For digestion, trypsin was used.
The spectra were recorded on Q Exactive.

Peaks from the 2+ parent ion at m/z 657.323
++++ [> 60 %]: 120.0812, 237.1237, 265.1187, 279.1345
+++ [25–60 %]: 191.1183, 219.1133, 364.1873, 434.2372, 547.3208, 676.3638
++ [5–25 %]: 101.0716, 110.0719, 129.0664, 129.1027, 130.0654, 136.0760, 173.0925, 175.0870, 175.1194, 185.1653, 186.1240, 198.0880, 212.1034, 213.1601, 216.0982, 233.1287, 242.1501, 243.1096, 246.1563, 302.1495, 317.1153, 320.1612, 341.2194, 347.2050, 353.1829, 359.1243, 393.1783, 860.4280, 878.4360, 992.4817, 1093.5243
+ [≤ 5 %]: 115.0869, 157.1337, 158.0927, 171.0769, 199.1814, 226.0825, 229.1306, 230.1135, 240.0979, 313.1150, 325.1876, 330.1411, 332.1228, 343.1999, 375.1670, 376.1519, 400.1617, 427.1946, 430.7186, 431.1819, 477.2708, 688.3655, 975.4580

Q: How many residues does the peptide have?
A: It contains 11 residues.

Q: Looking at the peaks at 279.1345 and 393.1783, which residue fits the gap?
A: The distance between the peaks is 114.0438, which fits the residue mass of asparagine (N), 114.0429.

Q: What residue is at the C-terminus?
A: The residue is tyrosine (Y).

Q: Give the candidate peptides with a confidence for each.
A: TYVLQTSQNPY
Chance of being right: 0.99

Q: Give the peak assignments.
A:
279.1345,y2
237.1237,a2
265.1187,b2
364.1873,b3
136.0760,imm Y
101.0716,imm Q
393.1783,y3
341.2194,internal-VLQ
330.1411,internal-SQN
325.1876,internal-LQT-H2O
477.2708,b4
427.1946,internal-SQNP
375.1670,y3-H2O
376.1519,y3-NH3
343.1999,internal-LQT
688.3655,b6-H2O